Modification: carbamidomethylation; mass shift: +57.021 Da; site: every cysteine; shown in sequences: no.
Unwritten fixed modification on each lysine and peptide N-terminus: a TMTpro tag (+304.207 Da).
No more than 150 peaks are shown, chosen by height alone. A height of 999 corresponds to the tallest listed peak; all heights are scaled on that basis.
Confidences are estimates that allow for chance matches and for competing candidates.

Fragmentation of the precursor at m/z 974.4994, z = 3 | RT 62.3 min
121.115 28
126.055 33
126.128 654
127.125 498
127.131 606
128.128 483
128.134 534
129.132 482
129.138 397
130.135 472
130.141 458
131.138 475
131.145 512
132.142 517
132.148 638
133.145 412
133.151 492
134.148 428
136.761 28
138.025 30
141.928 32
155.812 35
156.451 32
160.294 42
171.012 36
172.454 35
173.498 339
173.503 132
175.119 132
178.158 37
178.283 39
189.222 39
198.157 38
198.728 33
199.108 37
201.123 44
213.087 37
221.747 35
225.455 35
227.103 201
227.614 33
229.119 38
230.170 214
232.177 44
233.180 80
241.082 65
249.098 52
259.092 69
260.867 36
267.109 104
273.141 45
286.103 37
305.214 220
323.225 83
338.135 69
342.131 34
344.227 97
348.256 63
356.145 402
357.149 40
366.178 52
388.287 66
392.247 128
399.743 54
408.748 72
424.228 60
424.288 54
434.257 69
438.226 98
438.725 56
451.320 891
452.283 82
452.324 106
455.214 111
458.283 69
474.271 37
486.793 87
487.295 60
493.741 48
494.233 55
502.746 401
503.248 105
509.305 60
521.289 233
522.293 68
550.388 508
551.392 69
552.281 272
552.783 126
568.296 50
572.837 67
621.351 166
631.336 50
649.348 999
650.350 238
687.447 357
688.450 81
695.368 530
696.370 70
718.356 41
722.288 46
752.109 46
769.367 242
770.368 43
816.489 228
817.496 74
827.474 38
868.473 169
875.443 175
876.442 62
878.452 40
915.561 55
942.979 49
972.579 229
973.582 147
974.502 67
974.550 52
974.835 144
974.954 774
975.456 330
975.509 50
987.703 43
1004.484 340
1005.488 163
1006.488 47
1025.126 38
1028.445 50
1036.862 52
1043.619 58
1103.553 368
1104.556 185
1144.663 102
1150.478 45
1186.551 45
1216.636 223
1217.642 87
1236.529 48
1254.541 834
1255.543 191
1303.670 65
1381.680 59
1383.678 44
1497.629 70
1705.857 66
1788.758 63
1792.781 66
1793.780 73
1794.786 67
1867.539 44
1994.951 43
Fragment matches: 451.320: y1 | 550.388: y2 | 687.447: y3 | 344.227: y3^2 | 816.489: y4 | 408.748: y4^2 | 915.561: y5 | 458.283: y5^2 | 972.579: y6 | 486.793: y6^2 | 1043.619: y7 | 1144.663: y8 | 572.837: y8^2 | 1705.857: y13 | 392.247: b1 | 521.289: b2 | 649.348: b3 | 875.443: b5 | 1004.484: b6 | 1103.553: b7 | 1216.636: b8 | 1303.670: b9 | 1186.551: b19^2 | 399.743: y4-18^2 | 631.336: b3-18 | 621.351: a3 | 974.502: precursor^3 | 199.108: internal-PE-28 | 201.123: internal-LS | 227.103: internal-PE | 229.119: internal-EV | 241.082: internal-EE-18 | 249.098: internal-EH-18 | 259.092: internal-EE | 267.109: internal-EH | 338.135: internal-PEE-18 | 356.145: internal-PEE | 366.178: internal-VEH | 455.214: internal-PEEV | 568.296: internal-PEEVL | 305.214: cleaved tag | 126.128: reporter ion | 127.125: reporter ion | 127.131: reporter ion | 128.128: reporter ion | 128.134: reporter ion | 129.132: reporter ion | 129.138: reporter ion | 130.135: reporter ion | 130.141: reporter ion | 131.138: reporter ion | 131.145: reporter ion | 132.142: reporter ion | 132.148: reporter ion | 133.145: reporter ion | 133.151: reporter ion | 134.148: reporter ion | 357.149: internal-PEE M+1 | 452.324: y1 M+1 | 487.295: y6^2 M+1 | 522.293: b2 M+1 | 551.392: y2 M+1 | 650.350: b3 M+1 | 688.450: y3 M+1 | 817.496: y4 M+1 | 876.442: b5 M+1 | 973.582: y6 M+1 | 974.835: precursor^3 M+1 | 1005.488: b6 M+1 | 1006.488: b6 M+2 | 1104.556: b7 M+1 | 1217.642: b8 M+1
Assignment: SEQPEEVLSSEEETAGVEHVK, probability 0.99
Chemical formula: C112[13C]14H203N27[15N]4O47
Precursor mass error: -1.2 ppm
Intensity explained: 68%
Bond coverage: 16 of 20
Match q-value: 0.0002
Taxon: Rattus norvegicus
Residues the ladder does not order: P4-E5, S10-E13

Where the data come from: This sample is of Rattus norvegicus origin. Conditions of this sample: material: whole brain. The sample was digested using trypsin. Instrument = Orbitrap Fusion; fragmentation = HCD.